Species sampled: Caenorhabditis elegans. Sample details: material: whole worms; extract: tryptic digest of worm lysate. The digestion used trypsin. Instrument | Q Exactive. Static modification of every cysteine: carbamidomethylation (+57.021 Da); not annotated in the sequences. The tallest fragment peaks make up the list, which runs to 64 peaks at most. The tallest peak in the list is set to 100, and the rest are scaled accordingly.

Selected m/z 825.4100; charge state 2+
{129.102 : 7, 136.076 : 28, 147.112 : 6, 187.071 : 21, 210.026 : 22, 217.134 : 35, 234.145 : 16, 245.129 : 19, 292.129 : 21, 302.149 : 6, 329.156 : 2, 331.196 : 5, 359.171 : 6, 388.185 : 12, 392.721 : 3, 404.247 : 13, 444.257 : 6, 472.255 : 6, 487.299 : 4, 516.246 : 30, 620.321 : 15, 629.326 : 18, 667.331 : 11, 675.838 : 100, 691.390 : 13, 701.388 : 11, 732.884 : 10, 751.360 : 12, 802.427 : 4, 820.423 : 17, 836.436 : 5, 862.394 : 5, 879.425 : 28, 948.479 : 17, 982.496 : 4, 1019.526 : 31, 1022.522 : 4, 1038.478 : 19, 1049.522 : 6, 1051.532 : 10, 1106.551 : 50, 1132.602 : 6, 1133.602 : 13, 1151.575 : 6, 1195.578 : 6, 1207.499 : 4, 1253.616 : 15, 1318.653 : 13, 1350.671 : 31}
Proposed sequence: GEIPFGGIQMTDGISK
Conf.: confident
Explained intensity: 55%
Backbone bonds with an ion: 11 of 15
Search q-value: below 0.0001
Taxon: Caenorhabditis elegans
Order taken from the database: G1-E2, G7-I8, T11-D12, G13-I14
Explained peaks: 147.11 = y1, 234.15 = y2, 404.25 = y4, 620.32 = y6, 751.36 = y7, 879.43 = y8, 1049.52 = y10, 1106.55 = y11, 1253.62 = y12, 1350.67 = y13, 675.84 = y13^2+, 187.07 = b2, 129.10 = y1-H2O, 862.39 = y8-NH3, 667.33 = y13-NH3^2+, 217.13 = internal-PF-CO, 245.13 = internal-PF, 302.15 = internal-PFG, 359.17 = internal-PFGG, 472.26 = internal-PFGGI